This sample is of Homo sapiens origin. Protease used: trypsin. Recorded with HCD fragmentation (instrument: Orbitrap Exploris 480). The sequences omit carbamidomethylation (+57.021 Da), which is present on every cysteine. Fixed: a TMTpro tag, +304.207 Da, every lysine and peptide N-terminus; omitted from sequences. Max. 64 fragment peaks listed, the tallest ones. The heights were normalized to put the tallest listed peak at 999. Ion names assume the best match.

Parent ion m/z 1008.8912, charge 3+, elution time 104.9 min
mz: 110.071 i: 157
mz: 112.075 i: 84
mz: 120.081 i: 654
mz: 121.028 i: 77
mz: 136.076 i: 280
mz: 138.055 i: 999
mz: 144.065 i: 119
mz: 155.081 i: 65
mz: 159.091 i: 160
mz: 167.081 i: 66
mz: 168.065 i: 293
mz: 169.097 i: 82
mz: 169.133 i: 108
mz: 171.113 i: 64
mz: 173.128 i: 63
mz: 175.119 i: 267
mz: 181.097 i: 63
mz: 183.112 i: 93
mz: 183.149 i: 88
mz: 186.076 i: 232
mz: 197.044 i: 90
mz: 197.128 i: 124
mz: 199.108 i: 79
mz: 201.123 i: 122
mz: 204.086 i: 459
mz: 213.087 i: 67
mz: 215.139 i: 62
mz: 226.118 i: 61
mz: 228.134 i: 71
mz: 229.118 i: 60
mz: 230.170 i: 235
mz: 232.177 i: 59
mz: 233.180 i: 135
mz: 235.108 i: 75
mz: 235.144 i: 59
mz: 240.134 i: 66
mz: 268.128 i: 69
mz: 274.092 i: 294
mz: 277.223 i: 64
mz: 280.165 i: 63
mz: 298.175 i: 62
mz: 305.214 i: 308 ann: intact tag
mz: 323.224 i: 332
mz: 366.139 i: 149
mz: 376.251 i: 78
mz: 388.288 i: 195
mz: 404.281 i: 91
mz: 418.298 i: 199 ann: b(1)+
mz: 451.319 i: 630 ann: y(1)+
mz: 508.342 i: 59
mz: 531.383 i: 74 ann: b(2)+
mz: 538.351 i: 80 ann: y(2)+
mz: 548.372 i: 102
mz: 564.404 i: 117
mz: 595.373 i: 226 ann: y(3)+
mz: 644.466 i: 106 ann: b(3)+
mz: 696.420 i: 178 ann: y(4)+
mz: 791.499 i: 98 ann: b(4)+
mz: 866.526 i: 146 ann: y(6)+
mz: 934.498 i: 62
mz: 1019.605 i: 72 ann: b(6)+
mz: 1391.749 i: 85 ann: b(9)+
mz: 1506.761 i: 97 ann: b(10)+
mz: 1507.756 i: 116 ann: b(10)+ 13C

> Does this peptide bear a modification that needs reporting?
Yes. Mods: oxidation on M4.

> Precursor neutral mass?
3023.652 Da, the result of (m/z minus 1.00728) times 3.

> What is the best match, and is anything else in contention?
#1 ILLM[Oxidation]DLNEEDPTVLELGITGSK (confidence 0.99)

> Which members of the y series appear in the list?
y1, y2, y3, y4 and y6.

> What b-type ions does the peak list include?
b1, b2, b3, b4, b6, b9 and b10.

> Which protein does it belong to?
Serum paraoxonase/arylesterase 1 (PON1, P27169), residues 85 to 106.